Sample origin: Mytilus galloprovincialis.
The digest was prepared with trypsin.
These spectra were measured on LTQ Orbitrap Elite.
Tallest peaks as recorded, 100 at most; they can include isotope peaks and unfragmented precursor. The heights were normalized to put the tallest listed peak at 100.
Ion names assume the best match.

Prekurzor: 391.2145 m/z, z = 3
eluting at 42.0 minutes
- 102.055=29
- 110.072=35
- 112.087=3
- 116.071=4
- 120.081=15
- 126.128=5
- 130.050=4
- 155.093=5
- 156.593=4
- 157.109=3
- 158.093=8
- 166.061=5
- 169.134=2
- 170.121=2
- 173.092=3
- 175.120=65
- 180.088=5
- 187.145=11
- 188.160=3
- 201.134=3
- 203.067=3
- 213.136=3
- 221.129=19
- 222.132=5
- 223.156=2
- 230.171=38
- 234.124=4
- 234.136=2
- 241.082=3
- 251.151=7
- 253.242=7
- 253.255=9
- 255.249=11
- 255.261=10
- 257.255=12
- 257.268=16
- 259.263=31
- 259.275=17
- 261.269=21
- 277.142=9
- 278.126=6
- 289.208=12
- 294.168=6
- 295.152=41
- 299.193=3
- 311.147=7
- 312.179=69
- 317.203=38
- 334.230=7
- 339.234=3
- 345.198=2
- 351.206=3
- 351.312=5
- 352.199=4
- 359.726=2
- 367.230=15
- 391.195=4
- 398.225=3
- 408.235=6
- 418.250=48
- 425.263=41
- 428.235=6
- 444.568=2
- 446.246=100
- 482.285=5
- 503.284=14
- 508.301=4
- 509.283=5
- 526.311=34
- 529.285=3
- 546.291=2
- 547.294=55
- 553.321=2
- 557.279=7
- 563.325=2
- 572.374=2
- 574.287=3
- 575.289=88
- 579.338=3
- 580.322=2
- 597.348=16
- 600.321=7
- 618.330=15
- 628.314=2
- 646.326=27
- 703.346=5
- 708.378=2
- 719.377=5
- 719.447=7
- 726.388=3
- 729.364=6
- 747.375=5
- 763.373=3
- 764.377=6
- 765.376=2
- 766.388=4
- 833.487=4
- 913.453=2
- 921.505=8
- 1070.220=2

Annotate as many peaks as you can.
- 102.055: imm. E
- 110.072: imm. H
- 112.087: imm. R-NH3
- 126.128: reporter
- 156.593: y2++
- 157.109: y1-H2O+
- 158.093: y1-NH3+
- 173.092: internal-AT
- 175.120: y1+
- 213.136: y3++
- 223.156: internal-IH-CO
- 230.171: cleaved tag
- 251.151: internal-IH
- 289.208: a1+
- 294.168: y2-H2O+
- 295.152: y2-NH3+
- 312.179: y2+
- 317.203: b1+
- 352.199: internal-TIH
- 408.235: y3-NH3+
- 418.250: a2+
- 425.263: y3+
- 428.235: b2-H2O+
- 446.246: b2+
- 508.301: y4-H2O+
- 509.283: y4-NH3+
- 526.311: y4+
- 547.294: a3+
- 557.279: b3-H2O+
- 575.289: b3+
- 579.338: y5-H2O+
- 580.322: y5-NH3+
- 597.348: y5+
- 618.330: a4+
- 628.314: b4-H2O+
- 646.326: b4+
- 708.378: y6-H2O+
- 719.377: a5+
- 726.388: y6+
- 729.364: b5-H2O+
- 747.375: b5+

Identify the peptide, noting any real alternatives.
(+229.16)-SEEATIHR (0.99)